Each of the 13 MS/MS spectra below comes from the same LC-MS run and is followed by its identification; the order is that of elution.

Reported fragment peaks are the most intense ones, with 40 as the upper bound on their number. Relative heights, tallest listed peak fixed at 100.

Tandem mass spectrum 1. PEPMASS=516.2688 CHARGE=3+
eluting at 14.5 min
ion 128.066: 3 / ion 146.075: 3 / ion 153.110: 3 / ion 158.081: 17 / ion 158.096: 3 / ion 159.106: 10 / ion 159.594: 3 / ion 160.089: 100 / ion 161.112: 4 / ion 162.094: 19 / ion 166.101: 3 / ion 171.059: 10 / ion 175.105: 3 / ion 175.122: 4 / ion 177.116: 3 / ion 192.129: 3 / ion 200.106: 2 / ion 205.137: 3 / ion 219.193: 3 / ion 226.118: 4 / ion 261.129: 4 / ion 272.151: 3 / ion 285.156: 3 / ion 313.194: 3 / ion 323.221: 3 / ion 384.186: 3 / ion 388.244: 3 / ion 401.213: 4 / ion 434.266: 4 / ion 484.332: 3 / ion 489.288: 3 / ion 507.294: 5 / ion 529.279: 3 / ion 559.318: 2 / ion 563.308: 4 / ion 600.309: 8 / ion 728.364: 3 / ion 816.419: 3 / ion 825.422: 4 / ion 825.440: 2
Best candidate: [iTRAQ8plex]-EEAPGAESPSLR
Conf.: 90%
PTMs: an iTRAQ 8-plex tag on the N-terminus
Cleavages seen: 4 of 11
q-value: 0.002
Species: Mus musculus
Peak assignments: 175.122 (y_1), 559.318 (y_5), 816.419 (y_8), 563.308 (b_2)

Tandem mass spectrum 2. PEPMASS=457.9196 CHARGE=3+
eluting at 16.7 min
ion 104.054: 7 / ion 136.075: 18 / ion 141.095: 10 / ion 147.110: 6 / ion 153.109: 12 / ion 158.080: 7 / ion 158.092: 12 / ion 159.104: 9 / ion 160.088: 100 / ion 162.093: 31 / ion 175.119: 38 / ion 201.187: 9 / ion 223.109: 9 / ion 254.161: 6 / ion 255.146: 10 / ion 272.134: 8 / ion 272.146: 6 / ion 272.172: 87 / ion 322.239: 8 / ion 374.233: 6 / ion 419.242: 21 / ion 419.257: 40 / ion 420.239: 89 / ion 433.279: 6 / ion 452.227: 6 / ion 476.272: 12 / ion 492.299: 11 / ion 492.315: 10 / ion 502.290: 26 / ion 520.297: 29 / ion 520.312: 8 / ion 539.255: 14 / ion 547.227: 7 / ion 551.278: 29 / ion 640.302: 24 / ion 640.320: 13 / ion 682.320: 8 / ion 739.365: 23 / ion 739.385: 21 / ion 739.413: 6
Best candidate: [iTRAQ8plex]-NTIVTSYNR
Conf.: 99%
PTMs: an iTRAQ 8-plex tag on the N-terminus
Cleavages seen: 7 of 8
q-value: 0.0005
Species: Mus musculus
Peak assignments: 175.119 (y_1), 452.227 (y_3), 539.255 (y_4), 640.302 (y_5), 739.365 (y_6), 419.257 (b_1), 520.297 (b_2), 158.092 (y_1-NH3), 272.134 (y_2-NH3), 502.290 (b_2-H2O), 492.315 (a_2), 136.075 (Y immonium)

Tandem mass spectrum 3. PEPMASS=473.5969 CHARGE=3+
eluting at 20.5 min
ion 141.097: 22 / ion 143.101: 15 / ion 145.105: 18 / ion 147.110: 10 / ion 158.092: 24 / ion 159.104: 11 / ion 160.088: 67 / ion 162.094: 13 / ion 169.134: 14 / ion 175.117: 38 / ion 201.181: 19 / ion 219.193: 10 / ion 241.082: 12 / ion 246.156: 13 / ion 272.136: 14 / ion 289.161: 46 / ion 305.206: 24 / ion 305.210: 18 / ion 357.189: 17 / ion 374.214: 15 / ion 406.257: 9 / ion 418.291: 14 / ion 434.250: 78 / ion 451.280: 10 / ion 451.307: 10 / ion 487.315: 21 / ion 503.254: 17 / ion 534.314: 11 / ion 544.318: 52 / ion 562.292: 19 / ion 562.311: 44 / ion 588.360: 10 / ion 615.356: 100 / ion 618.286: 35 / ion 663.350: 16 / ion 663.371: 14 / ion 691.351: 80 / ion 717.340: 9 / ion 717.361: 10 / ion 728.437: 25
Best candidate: [iTRAQ8plex]-EQEIAAVQAR
Conf.: 99%
PTMs: an iTRAQ 8-plex tag on the N-terminus
Cleavages seen: 8 of 9
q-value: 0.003
Species: Mus musculus
Peak assignments: 175.117 (y_1), 246.156 (y_2), 374.214 (y_3), 544.318 (y_5), 615.356 (y_6), 728.437 (y_7), 434.250 (b_1), 562.311 (b_2), 691.351 (b_3), 158.092 (y_1-NH3), 357.189 (y_3-NH3), 406.257 (a_1), 534.314 (a_2), 663.371 (a_3), 305.210 (intact tag)

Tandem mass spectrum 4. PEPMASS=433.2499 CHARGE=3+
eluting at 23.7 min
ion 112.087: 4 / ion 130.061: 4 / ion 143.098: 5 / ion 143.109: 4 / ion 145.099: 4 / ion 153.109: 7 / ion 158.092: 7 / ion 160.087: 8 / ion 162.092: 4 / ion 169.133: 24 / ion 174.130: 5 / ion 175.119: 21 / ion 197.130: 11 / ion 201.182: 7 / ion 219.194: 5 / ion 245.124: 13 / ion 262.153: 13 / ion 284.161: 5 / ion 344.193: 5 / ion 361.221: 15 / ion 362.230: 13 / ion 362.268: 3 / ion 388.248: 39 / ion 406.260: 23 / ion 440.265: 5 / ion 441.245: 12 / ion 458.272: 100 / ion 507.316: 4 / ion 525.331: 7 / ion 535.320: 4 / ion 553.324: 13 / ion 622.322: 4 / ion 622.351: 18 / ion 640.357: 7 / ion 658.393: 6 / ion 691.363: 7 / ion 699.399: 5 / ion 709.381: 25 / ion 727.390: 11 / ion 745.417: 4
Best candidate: [iTRAQ8plex]-TFSSIPVSR
Conf.: 99%
PTMs: an iTRAQ 8-plex tag on the N-terminus
Cleavages seen: 8 of 8
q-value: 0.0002
Species: Mus musculus
Peak assignments: 175.119 (y_1), 262.153 (y_2), 361.221 (y_3), 458.272 (y_4), 658.393 (y_6), 745.417 (y_7), 406.260 (b_1), 553.324 (b_2), 640.357 (b_3), 727.390 (b_4), 158.092 (y_1-NH3), 245.124 (y_2-NH3), 344.193 (y_3-NH3), 440.265 (y_4-H2O), 441.245 (y_4-NH3), 535.320 (b_2-H2O), 622.351 (b_3-H2O), 709.381 (b_4-H2O), 525.331 (a_2), 699.399 (a_4), 169.133 (internal PV-CO), 197.130 (internal PV), 284.161 (internal PVS), 112.087 (R-NH3 immonium)

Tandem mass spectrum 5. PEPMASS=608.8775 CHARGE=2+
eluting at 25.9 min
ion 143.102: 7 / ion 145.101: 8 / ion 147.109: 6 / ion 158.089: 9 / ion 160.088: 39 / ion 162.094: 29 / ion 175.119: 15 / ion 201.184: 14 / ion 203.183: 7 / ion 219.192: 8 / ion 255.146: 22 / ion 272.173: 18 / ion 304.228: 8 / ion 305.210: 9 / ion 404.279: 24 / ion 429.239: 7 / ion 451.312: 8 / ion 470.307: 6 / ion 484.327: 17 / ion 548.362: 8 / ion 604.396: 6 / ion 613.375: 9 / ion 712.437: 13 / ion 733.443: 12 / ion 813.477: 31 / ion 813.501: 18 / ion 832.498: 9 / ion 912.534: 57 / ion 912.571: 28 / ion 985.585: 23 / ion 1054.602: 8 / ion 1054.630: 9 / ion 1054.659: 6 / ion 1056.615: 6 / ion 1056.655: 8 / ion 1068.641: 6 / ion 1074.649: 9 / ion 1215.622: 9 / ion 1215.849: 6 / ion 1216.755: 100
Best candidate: [iTRAQ8plex]-VTVEVIPR
Conf.: 99%
PTMs: an iTRAQ 8-plex tag on the N-terminus
Cleavages seen: 7 of 7
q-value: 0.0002
Species: Bos taurus
Peak assignments: 175.119 (y_1), 272.173 (y_2), 484.327 (y_4), 613.375 (y_5), 712.437 (y_6), 813.477 (y_7), 404.279 (b_1), 604.396 (b_3), 733.443 (b_4), 832.498 (b_5), 158.089 (y_1-NH3), 255.146 (y_2-NH3), 1216.755 (prec), 305.210 (intact tag)

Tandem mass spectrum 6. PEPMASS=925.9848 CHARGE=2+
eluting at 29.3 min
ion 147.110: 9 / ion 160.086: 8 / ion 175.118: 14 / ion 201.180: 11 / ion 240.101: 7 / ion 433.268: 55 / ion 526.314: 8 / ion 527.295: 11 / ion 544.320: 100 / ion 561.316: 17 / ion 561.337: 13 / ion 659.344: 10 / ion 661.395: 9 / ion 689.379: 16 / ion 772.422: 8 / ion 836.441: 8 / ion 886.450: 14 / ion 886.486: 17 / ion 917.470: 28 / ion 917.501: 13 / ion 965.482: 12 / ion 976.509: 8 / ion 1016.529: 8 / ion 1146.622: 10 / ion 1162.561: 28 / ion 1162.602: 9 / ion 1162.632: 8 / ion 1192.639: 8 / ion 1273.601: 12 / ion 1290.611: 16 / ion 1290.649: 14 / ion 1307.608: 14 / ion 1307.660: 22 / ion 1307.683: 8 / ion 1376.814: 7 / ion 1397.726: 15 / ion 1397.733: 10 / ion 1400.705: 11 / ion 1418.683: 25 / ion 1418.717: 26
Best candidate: [iTRAQ8plex]-QQQFENLDQQLR
Conf.: 99%
PTMs: an iTRAQ 8-plex tag on the N-terminus
Cleavages seen: 9 of 11
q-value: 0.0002
Species: Mus musculus
Peak assignments: 175.118 (y_1), 544.320 (y_4), 659.344 (y_5), 772.422 (y_6), 886.486 (y_7), 1162.602 (y_9), 1290.649 (y_10), 1418.717 (y_11), 433.268 (b_1), 561.337 (b_2), 689.379 (b_3), 836.441 (b_4), 965.482 (b_5), 1192.639 (b_7), 1307.660 (b_8), 527.295 (y_4-NH3), 1273.601 (y_10-NH3), 1400.705 (y_11-H2O), 1290.611 (b_8-NH3), 1418.683 (b_9-NH3), 661.395 (a_3), 917.470 (prec-NH3++)

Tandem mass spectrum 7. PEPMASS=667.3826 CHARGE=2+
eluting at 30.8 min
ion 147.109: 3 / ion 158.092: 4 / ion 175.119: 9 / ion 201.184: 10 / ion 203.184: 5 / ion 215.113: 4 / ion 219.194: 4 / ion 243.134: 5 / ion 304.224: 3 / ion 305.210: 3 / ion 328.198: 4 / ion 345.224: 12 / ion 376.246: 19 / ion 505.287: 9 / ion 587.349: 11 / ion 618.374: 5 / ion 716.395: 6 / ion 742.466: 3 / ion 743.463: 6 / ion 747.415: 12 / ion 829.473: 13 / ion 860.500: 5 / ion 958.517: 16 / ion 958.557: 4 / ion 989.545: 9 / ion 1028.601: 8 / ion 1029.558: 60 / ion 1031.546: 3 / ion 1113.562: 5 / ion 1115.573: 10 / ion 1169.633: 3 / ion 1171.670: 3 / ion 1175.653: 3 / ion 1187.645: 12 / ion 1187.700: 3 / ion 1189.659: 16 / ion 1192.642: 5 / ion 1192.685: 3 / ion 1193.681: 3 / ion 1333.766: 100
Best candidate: [iTRAQ8plex]-AELELELGR
Conf.: 99%
PTMs: an iTRAQ 8-plex tag on the N-terminus
Cleavages seen: 7 of 8
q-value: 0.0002
Species: Mus musculus
Peak assignments: 175.119 (y_1), 345.224 (y_3), 587.349 (y_5), 716.395 (y_6), 829.473 (y_7), 958.517 (y_8), 376.246 (b_1), 505.287 (b_2), 618.374 (b_3), 747.415 (b_4), 860.500 (b_5), 989.545 (b_6), 158.092 (y_1-NH3), 215.113 (y_2-NH3), 328.198 (y_3-NH3), 1333.766 (prec), 305.210 (intact tag)

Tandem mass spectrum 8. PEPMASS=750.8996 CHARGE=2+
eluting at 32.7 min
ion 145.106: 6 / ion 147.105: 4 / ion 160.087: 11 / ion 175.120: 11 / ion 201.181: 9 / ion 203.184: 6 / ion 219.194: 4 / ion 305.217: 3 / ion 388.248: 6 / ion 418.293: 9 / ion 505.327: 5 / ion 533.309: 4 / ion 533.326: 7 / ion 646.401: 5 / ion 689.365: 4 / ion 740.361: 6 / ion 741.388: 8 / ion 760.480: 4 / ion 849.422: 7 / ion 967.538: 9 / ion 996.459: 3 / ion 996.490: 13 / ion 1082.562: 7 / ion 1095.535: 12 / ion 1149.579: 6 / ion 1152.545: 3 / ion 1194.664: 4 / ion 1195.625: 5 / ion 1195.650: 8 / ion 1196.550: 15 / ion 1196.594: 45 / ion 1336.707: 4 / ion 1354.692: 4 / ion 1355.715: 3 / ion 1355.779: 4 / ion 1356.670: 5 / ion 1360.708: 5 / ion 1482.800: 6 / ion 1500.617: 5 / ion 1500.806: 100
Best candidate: [iTRAQ8plex]-TVFC[Carbamidomethyl]MQLAAR
Conf.: 90%
PTMs: an iTRAQ 8-plex tag on the N-terminus and carbamidomethylation on C4
Cleavages seen: 5 of 9
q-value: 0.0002
Species: Mus musculus
Peak assignments: 175.120 (y_1), 689.365 (y_6), 849.422 (y_7), 996.490 (y_8), 1095.535 (y_9), 505.327 (b_2), 1500.806 (prec)

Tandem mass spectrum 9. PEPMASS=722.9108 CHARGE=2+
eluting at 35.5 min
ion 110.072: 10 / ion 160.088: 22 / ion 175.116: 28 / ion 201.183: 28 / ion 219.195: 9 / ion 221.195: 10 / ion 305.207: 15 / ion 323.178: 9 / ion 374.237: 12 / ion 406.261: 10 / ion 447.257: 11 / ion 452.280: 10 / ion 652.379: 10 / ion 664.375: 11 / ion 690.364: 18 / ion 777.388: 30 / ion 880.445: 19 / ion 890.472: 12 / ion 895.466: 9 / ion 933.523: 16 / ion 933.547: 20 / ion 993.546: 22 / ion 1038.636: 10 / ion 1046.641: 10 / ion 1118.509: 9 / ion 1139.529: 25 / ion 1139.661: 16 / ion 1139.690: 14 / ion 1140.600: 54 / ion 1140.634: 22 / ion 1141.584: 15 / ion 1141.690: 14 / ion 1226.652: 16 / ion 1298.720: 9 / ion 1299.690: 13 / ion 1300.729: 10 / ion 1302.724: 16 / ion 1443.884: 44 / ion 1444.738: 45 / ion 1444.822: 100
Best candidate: [iTRAQ8plex]-FISENYLVR
Conf.: 90%
PTMs: an iTRAQ 8-plex tag on the N-terminus
Cleavages seen: 5 of 8
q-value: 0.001
Species: Mus musculus
Peak assignments: 175.116 (y_1), 664.375 (y_5), 880.445 (y_7), 993.546 (y_8), 452.280 (b_1), 895.466 (b_5)

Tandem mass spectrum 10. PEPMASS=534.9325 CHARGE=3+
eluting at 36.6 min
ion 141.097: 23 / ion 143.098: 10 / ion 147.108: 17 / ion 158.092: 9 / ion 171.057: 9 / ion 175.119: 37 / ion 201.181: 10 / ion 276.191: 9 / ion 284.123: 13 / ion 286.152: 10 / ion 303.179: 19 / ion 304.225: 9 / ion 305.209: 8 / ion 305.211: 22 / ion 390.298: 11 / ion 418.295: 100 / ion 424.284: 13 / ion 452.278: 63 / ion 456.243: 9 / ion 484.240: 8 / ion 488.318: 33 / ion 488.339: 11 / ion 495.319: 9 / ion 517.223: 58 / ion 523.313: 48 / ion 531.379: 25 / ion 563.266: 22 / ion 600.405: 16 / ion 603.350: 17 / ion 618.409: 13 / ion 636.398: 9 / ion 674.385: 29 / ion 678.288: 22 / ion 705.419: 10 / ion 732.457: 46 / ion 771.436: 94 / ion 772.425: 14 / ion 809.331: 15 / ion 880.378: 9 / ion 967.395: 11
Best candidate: [iTRAQ8plex]-FALSAMDMEQR
Conf.: 99%
PTMs: an iTRAQ 8-plex tag on the N-terminus
Cleavages seen: 9 of 10
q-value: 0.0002
Species: Mus musculus
Peak assignments: 175.119 (y_1), 303.179 (y_2), 563.266 (y_4), 678.288 (y_5), 809.331 (y_6), 880.378 (y_7), 967.395 (y_8), 452.278 (b_1), 523.313 (b_2), 636.398 (b_3), 158.092 (y_1-NH3), 286.152 (y_2-NH3), 705.419 (b_4-H2O), 424.284 (a_1), 495.319 (a_2), 305.211 (intact tag)

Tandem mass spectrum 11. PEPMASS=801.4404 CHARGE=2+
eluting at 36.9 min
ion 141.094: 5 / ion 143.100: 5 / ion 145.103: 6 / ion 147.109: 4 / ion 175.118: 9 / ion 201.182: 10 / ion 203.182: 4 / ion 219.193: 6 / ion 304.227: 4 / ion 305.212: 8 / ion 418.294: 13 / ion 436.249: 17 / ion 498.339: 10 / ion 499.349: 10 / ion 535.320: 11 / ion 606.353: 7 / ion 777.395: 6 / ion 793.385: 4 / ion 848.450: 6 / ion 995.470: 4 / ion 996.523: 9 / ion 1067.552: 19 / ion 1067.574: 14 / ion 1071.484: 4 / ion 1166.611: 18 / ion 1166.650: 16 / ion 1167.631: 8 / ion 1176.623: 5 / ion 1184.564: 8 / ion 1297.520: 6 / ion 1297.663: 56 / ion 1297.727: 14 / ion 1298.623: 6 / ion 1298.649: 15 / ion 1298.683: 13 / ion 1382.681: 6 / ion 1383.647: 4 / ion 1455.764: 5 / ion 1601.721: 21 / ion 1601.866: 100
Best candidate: [iTRAQ8plex]-MVAGANFYIVGR
Conf.: 90%
PTMs: an iTRAQ 8-plex tag on the N-terminus
Cleavages seen: 5 of 11
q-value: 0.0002
Species: Mus musculus
Peak assignments: 175.118 (y_1), 996.523 (y_9), 1067.574 (y_10), 1166.650 (y_11), 436.249 (b_1), 535.320 (b_2), 606.353 (b_3), 848.450 (b_6), 1601.866 (prec), 305.212 (intact tag)

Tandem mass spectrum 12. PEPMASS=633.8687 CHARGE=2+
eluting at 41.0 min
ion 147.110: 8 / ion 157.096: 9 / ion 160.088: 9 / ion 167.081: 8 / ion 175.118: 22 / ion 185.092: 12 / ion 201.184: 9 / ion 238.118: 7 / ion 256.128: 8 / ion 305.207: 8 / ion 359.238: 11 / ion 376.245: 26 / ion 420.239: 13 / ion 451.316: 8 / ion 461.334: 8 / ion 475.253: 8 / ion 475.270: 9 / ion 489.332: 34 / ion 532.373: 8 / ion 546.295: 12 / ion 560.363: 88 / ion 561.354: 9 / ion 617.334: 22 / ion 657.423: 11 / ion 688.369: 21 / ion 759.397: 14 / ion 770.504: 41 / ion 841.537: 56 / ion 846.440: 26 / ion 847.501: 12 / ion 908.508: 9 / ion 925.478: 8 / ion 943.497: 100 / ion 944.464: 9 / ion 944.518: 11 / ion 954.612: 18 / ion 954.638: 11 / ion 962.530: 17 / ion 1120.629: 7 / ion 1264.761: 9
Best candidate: [iTRAQ8plex]-DFLLDIAR
Conf.: 90%
PTMs: an iTRAQ 8-plex tag on the N-terminus
Cleavages seen: 3 of 7
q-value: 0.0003
Peak assignments: 175.118 (y_1), 359.238 (y_3), 847.501 (y_7), 420.239 (b_1), 908.508 (b_5)

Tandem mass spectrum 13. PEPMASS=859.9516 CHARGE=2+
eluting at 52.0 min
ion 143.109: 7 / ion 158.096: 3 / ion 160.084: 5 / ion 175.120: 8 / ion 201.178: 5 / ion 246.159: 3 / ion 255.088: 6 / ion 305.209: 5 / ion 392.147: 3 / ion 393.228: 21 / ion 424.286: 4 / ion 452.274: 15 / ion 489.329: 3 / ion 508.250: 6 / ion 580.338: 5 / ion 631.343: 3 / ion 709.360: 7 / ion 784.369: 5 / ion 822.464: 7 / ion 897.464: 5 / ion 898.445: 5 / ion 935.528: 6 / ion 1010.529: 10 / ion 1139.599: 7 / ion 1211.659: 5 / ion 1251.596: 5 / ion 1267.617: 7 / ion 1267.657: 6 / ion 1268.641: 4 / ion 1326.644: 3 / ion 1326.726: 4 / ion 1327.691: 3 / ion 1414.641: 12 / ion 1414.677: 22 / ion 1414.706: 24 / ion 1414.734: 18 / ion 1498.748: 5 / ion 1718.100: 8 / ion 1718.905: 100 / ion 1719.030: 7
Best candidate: [iTRAQ8plex]-FQELIFEDFAR
Conf.: 99%
PTMs: an iTRAQ 8-plex tag on the N-terminus
Cleavages seen: 9 of 10
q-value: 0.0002
Species: Mus musculus
Peak assignments: 175.120 (y_1), 246.159 (y_2), 393.228 (y_3), 508.250 (y_4), 784.369 (y_6), 897.464 (y_7), 1010.529 (y_8), 1267.617 (y_10), 452.274 (b_1), 580.338 (b_2), 822.464 (b_4), 1211.659 (b_7), 424.286 (a_1), 1718.905 (prec), 392.147 (internal FED), 305.209 (intact tag)

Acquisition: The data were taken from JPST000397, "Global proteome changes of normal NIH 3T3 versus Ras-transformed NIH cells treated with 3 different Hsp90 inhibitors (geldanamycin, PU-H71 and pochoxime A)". Biological source: Mus musculus. The sample: material: cultured fibroblast cells; time: 24 h treatment; medium: DMEM with 10% fetal bovine serum; mixed in run: normal NIH-3T3 and Ras-transformed NIH-3T3 cells treated with vehicle (DMSO), geldanamycin, PU-H71 or pochoxime A. The peptides come from proteins digested with trypsin. Instrument used: TripleTOF 5600.